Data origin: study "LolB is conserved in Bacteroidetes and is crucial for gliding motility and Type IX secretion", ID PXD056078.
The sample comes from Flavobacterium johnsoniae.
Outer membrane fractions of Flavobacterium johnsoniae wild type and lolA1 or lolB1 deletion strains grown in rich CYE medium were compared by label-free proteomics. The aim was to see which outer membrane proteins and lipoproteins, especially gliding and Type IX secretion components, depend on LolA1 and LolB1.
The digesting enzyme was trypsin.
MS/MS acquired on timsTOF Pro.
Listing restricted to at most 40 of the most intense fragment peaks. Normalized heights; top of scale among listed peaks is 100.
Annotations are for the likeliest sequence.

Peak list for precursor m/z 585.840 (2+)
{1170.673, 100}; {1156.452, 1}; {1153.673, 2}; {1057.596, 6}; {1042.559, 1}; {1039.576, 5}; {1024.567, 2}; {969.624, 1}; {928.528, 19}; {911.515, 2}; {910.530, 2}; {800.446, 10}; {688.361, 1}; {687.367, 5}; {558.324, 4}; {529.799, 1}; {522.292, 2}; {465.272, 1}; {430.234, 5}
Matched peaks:
430.234  y(4)
558.324  y(5) +K
687.367  y(6) +E
800.446  y(7) +L
928.528  y(8) +K
1057.596  y(9) +E
1024.567  b(9)
910.530  y(8)-H2O
911.515  y(8)-NH3
1039.576  y(9)-H2O
1170.673  precursor
Possible sequences:
1. IEKLEKPGEK (0.99)
Calculated monoisotopic mass: 1169.6656 Da | Share of listed intensity explained: 94% | Bond coverage: 7 of 9 | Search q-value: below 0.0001 | Neutral mass: 1169.665 Da | Order taken from the database: P7-E9